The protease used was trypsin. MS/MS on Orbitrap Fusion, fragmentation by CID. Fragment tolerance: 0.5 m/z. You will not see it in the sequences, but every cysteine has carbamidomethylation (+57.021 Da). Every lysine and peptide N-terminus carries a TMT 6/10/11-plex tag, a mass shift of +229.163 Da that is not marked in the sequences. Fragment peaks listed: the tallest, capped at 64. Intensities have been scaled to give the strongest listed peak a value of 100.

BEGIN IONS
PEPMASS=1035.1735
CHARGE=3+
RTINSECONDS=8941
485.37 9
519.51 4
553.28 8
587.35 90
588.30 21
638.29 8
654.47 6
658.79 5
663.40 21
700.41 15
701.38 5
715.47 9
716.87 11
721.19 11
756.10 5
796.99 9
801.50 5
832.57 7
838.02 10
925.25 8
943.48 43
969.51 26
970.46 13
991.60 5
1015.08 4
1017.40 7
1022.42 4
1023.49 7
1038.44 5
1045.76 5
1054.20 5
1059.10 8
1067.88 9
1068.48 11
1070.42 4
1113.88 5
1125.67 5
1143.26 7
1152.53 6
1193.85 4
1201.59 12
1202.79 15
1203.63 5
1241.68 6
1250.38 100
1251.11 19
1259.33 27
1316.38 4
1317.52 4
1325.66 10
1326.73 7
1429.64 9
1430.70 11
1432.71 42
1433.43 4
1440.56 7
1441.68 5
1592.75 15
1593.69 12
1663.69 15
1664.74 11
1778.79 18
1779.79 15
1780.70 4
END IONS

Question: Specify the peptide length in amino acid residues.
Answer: Residue count: 26.

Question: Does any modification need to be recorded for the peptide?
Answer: None to report.

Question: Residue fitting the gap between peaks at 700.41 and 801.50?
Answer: The spacing of 101.09 matches threonine (T), whose residue mass is 101.05.

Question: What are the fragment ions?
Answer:
| m/z | ion |
|---|---|
| 485.37 | y8^2+ |
| 587.35 | y4 |
| 588.30 | y4 iso1 |
| 663.40 | y12^2+ |
| 700.41 | y5 |
| 701.38 | y5 iso1 |
| 715.47 | b11^2+ |
| 796.99 | b12^2+ |
| 801.50 | y6 |
| 832.57 | b13^2+ |
| 838.02 | y15^2+ |
| 925.25 | b7 |
| 943.48 | y17-H2O^2+ or y17-NH3^2+ |
| 969.51 | y8 |
| 970.46 | y8 iso1 |
| 1038.44 | b8 |
| 1059.10 | b18-H2O^2+ |
| 1067.88 | b18^2+ |
| 1125.67 | y20^2+ |
| 1201.59 | b9 |
| 1202.79 | b21^2+ or y22-H2O^2+ |
| 1250.38 | b22-H2O^2+ |
| 1259.33 | b22^2+ |
| 1325.66 | y12 |
| 1326.73 | y12 iso1 |
| 1429.64 | b11 |
| 1592.75 | b12 |
| 1593.69 | b12 iso1 |
| 1663.69 | b13 |
| 1664.74 | b13 iso1 |
| 1778.79 | b14 |
| 1779.79 | b14 iso1 |

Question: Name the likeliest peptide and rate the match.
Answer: DSYSGDALYDLYADPDGSPATLPGGK
Assignment confidence: confident, 99%